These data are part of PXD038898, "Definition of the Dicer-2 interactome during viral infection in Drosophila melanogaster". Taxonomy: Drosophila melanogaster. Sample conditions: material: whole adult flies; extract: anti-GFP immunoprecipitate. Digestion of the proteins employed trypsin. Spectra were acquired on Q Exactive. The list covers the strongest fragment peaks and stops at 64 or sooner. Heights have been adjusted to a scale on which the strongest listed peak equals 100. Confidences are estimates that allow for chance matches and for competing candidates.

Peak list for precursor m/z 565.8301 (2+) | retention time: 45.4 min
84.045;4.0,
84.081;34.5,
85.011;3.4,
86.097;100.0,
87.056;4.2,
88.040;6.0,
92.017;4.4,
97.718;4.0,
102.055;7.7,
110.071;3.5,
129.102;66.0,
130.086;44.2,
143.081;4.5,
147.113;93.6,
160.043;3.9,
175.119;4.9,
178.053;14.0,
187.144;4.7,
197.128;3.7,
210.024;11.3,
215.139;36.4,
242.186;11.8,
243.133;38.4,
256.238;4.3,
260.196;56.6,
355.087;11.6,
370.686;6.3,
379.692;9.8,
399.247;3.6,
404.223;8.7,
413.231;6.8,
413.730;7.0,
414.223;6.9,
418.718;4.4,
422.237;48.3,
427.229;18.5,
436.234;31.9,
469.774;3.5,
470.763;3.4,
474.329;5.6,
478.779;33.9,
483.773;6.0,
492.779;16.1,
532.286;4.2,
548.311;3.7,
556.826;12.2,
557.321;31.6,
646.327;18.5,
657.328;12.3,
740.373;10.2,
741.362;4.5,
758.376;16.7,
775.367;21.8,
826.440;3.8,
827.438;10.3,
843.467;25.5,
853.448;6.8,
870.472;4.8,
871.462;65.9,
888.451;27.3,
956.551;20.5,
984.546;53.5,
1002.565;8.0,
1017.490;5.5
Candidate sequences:
- NKREETILK (firm)
Theoretical neutral mass: 1129.6455 Da
Explained intensity: 70%
Backbone bonds with an ion: 5 of 8
Protein: Karyopherin alpha 3 (Kap-alpha3, O76522)
Stretches of unproven order: N1-R3
Fragment annotation: y1 (147.113); y2 (260.196); y4 (474.329); b3 (399.247); b5 (657.328); b6 (758.376); b6++ (379.692); b7 (871.462); b7++ (436.234); b8 (984.546); b8++ (492.779); y1-H2O (129.102); y1-NH3 (130.086); y2-H2O (242.186); b6-H2O (740.373); b6-H2O++ (370.686); b7-H2O (853.448); b7-H2O++ (427.229); b8-H2O++ (483.773); a1 (87.056); a7 (843.467); a8 (956.551); precursor-H2O++ (556.826); precursor-NH3++ (557.321); int TI-CO (187.144); int TI-H2O (197.128); int TI (215.139); imm(E-H2O) (84.045); imm(K-NH3) (84.081); imm(L/I) (86.097); imm(E) (102.055)